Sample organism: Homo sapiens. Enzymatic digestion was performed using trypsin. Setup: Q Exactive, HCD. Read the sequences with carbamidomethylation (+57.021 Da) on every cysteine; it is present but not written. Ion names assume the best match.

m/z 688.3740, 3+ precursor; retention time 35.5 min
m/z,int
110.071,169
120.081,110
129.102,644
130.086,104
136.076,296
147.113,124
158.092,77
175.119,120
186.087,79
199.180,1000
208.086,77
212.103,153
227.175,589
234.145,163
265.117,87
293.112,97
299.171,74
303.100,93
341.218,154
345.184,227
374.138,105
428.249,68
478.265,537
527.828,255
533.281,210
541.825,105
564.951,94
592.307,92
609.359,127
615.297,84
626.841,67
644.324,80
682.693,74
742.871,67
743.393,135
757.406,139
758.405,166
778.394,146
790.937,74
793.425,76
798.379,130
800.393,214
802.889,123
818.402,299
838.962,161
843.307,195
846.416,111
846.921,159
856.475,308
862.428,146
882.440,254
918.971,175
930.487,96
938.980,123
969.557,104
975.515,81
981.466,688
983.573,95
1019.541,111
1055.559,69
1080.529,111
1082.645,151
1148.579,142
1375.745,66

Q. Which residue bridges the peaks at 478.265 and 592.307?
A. The gap amounts to 114.042; the matching residue is asparagine (N) at residue mass 114.043.

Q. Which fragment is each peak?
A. 147.113 = y1, 234.145 = y2, 478.265 = y4, 592.307 = y5, 345.184 = y6(2+), 818.402 = y7, 981.466 = y8, 1080.529 = y9, 798.379 = y13(2+), 862.428 = y14(2+), 918.971 = y15(2+), 975.515 = y16(2+), 227.175 = b2, 983.573 = b8, 1082.645 = b9, 541.825 = b9(2+), 793.425 = b13(2+), 129.102 = y1-H2O, 130.086 = y1-NH3, 800.393 = y7-H2O, 199.180 = a2, 682.693 = precursor-NH3(3+), 212.103 = PN internal, 265.117 = YE-CO internal, 293.112 = YE internal, 120.081 = imm F, 136.076 = imm Y

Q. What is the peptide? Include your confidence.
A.
* ILLKKEEEVYEPNPFSK, near certain

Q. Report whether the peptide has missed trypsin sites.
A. Cleavage was missed after K4 and K5, for a total of 2.

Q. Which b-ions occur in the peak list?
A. b2, b8, b9 and b13.